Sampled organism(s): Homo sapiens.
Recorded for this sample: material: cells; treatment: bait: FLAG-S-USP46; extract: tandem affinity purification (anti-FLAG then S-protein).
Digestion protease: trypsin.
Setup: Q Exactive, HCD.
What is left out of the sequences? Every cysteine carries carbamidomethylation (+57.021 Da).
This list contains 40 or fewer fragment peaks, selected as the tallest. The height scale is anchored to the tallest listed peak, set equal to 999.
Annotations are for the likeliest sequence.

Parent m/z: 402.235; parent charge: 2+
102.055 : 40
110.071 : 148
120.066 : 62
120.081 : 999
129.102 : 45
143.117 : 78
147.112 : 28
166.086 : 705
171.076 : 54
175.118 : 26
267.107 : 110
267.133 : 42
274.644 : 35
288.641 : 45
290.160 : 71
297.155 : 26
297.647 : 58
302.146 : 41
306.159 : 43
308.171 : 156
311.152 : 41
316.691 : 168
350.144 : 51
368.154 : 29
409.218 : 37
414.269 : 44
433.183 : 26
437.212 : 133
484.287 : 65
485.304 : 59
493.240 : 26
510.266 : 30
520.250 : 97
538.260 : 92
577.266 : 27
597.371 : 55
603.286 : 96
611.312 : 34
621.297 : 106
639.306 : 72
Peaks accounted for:
- 120.066: y1
- 484.287: b4
- 597.371: b5
- 102.055: y1-H2O
Candidates:
1. VRVELST 0.50
Precursor neutral mass: 802.455 Da